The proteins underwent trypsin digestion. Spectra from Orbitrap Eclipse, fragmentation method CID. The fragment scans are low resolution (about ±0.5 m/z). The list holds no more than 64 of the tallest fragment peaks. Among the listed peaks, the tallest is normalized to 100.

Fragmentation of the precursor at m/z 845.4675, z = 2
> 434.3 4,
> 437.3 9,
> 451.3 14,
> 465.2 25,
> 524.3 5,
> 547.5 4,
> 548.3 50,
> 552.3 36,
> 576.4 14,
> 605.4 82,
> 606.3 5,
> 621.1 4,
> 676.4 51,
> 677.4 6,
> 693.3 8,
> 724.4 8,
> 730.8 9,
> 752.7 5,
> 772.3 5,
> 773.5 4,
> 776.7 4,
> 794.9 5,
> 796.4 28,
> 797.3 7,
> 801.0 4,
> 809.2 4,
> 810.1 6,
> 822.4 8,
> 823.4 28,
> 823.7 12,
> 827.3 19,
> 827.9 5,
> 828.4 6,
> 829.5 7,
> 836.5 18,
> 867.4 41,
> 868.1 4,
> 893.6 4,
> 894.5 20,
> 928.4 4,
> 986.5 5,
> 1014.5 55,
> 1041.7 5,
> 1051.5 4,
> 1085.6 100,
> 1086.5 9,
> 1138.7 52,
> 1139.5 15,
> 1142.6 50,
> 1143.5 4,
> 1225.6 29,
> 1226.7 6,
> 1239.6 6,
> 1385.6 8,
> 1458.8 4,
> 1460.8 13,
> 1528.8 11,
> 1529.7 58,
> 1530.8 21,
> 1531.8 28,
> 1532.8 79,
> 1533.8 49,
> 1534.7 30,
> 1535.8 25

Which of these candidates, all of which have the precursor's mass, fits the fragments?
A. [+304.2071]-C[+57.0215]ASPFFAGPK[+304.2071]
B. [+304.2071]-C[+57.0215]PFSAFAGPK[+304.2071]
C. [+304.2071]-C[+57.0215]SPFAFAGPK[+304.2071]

C, peptide [+304.2071]-C[+57.0215]SPFAFAGPK[+304.2071].

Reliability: 0.99
Fragment annotation: y1-NH3 (434.3); a1 (437.3); y1 (451.3); b1 (465.2); a2 (524.3); y2 (548.3); b2 (552.3); y3 (605.4); y3 iso1 (606.3); y4 (676.4); y4 iso1 (677.4); b4 (796.4); b4 iso1 (797.3); y5 (823.4); parent-H2O(2+) (836.5); b5 (867.4); y6 (894.5); a6 (986.5); b6 (1014.5); y7 (1041.7); b7 (1085.6); b7 iso1 (1086.5); y8 (1138.7); y8 iso1 (1139.5); b8 (1142.6); b8 iso1 (1143.5); y9 (1225.6); y9 iso1 (1226.7); b9 (1239.6)